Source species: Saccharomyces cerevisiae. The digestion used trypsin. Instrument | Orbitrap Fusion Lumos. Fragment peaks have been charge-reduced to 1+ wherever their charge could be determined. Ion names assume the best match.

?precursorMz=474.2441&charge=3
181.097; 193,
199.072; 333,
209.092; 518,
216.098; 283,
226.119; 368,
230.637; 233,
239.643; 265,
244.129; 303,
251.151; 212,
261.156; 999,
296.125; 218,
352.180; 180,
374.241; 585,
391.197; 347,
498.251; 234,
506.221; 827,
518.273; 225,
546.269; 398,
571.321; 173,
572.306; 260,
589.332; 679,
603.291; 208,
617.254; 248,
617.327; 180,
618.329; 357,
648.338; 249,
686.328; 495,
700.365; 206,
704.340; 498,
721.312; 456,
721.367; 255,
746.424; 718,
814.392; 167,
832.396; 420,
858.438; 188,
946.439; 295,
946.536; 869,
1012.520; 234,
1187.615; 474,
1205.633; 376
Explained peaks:
261.156,y2+ +NK
374.241,y3+ +I
589.332,y5+ +NT
1012.520,y9+
199.072,b2+ +(-18.01)-ES
296.125,b3+ +P
546.269,b5+ +LH
603.291,b6+ +G
704.340,b7+ +T
832.396,b8+ +Q
946.439,b9+ +N
244.129,y2-NH3+
571.321,y5-H2O+
572.306,y5-NH3+
700.365,y6-NH3+
858.438,y8-NH3+
498.251,y9-NH3++
1205.633,y11-NH3+
391.197,b4-H2O+
686.328,b7-H2O+
814.392,b8-H2O+
518.273,a5+
216.098,int NT
251.151,int LH
Shortlist:
  (-18.01)-ESPLHGTQNTINK - 65%
Measured neutral mass: 1419.710 Da